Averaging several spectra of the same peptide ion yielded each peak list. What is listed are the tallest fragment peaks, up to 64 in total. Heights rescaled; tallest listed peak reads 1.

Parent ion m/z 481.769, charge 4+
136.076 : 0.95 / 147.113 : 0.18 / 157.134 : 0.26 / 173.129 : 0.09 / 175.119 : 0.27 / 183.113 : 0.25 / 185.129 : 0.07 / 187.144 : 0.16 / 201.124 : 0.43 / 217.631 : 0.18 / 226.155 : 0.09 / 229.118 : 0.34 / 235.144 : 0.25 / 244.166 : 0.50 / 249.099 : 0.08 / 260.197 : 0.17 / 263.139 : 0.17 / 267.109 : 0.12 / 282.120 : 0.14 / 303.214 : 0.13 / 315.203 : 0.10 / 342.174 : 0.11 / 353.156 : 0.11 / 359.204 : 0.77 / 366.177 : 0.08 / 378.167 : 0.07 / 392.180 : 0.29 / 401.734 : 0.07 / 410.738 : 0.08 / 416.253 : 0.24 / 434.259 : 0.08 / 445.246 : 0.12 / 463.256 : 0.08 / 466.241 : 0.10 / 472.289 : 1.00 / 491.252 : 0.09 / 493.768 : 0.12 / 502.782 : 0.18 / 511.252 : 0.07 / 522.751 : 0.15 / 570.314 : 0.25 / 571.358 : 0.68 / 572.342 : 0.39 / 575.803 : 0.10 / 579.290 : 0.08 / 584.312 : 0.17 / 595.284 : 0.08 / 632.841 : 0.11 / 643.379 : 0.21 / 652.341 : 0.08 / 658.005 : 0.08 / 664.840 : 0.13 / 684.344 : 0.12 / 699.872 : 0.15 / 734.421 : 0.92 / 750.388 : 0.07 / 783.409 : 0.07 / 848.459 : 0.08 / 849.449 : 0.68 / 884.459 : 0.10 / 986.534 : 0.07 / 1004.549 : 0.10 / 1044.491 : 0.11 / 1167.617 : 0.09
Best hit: EHVTK[+58.0055]PVVGYIAGVTAPK (0.99)
Elemental formula: C88H142N22O26 | Bonds covered: 9 of 17 | Protein: Succinate--CoA ligase [ADP-forming] subunit alpha (sucD, P0AGE9) | Residues: 224-241
Annotation: 136.076 is imm(Y) | 849.449 is b7 | 244.166 is y2 | 572.342 is y6 | 416.253 is y4 | 643.379 is y7 | 147.113 is y1 | 267.109 is b2 | 315.203 is y3 | 575.803 is b10-H2O^2+ | 226.155 is y2-H2O | 249.099 is b2-H2O | 366.177 is b3

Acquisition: Material from Escherichia coli was analysed. Peptide fragmentation: HCD.